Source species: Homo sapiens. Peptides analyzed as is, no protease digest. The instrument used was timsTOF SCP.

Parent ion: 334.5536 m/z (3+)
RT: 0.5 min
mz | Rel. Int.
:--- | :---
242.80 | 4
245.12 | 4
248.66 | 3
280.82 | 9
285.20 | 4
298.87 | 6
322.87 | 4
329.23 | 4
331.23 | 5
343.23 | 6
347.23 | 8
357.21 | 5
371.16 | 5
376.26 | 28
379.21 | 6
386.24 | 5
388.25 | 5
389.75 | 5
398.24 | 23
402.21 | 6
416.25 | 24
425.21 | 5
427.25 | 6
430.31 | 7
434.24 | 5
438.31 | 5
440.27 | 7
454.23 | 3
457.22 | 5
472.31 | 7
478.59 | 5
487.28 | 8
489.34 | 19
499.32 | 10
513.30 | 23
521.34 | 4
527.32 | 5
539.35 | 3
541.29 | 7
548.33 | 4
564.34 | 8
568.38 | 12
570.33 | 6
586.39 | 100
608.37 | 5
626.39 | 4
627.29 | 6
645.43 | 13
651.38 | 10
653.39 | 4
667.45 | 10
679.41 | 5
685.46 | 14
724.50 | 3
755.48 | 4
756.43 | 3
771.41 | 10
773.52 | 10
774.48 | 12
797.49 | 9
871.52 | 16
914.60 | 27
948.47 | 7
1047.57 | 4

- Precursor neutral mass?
  First m/z − 1.00728, then × 3: 1000.639 Da.

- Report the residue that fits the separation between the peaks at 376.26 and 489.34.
  The residue mass of leucine or isoleucine (L/I) is 113.08, which matches the gap of 113.08.

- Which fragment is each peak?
  y6^2 = 343.23 | y3 = 376.26 | a4 = 388.25 | b4-H2O = 398.24 | b4 = 416.25 | KVPL internal = 438.31 | y4-NH3 = 472.31 | y4 = 489.34 | b5 = 513.30 | y5-H2O = 568.38 | y5 = 586.39 | b6-H2O = 608.37 | b6 = 626.39 | y6-H2O = 667.45 | y6 = 685.46 | y8 = 914.60

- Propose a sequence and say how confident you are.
  STKVPLKTK
Reliability: confident

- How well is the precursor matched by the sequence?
  Theoretical m/z = 334.5500, thus error = +10.9 ppm.